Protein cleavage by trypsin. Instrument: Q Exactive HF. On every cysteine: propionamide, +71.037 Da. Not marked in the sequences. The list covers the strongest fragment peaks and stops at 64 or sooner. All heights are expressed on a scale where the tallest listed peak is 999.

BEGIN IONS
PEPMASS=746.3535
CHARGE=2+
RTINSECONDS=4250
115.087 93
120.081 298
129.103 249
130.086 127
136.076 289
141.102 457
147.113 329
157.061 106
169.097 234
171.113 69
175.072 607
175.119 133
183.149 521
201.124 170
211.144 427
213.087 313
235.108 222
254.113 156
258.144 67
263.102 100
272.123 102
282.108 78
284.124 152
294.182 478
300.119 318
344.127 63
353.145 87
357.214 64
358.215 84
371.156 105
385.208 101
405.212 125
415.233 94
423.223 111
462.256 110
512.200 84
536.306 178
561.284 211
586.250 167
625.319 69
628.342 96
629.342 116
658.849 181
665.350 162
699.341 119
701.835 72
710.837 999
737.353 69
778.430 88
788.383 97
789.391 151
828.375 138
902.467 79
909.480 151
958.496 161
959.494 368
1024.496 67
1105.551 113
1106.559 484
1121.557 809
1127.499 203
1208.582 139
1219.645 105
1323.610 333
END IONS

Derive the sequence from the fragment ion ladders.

The 2+ precursor ion, m/z 746.3535, has neutral mass 1490.692 Da.

Starting from water plus a proton (19.018), the y series reads from the C-terminus:
y1 147.113: +128.095 = K
y2 294.182: +147.069 = F
y3 423.223: +129.041 = E
y4 536.306: +113.083 = L/I
y5 665.350: +129.044 = E
y6 778.430: +113.080 = L/I
y7 909.480: +131.050 = M
y8 1024.496: +115.016 = D
y9 1121.557: +97.061 = P
y10 1208.582: +87.025 = S
y11 1323.610: +115.028 = perhaps D
Remaining mass between the last y ion and MH+: 168.09 = a gap, perhaps A + P

b series, N-terminal residue first, counted from a proton (1.007):
b2 169.097: +168.090 = a gap, perhaps A + P
b3 284.124: +115.027 = perhaps D
b4 371.156: +87.032 = S

Sequence with mass gaps: <168.090><115.027>SPDMLELEFK. L stands for leucine or isoleucine, which have the same mass.

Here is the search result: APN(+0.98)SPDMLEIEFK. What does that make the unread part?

AP weighs 168.090, for the gap of 168.090.
N(+0.98) weighs 115.027, for the gap of 115.027.
Whole peptide: calculated 1490.696 Da, measured 1490.692.

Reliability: very high, 99%
Matched peaks: y1 +K = 147.113, y2 +F = 294.182, y3 +E = 423.223, y4 +I = 536.306, y5 +E = 665.350, y6 +L = 778.430, y7 +M = 909.480, y8 +D = 1024.496, y9 +P = 1121.557, y9++ = 561.284, y10 +S = 1208.582, y11 +N(+0.98) = 1323.610, y12++ +P = 710.837, b2 +AP = 169.097, b3 +N(+0.98) = 284.124, b4 +S = 371.156, y1-H2O = 129.103, y1-NH3 = 130.086, y3-H2O = 405.212, y12-H2O++ = 701.835, b4-H2O = 353.145, a2 = 141.102, parent-H2O++ = 737.353, int(PN(+0.98)) = 213.087, int(PN(+0.98)S-H2O) = 282.108, int(PN(+0.98)S) = 300.119, int(PDM) = 344.127, int(PN(+0.98)SPD) = 512.200, int(PDMLE) = 586.250, int(PDMLEI) = 699.341, imm F = 120.081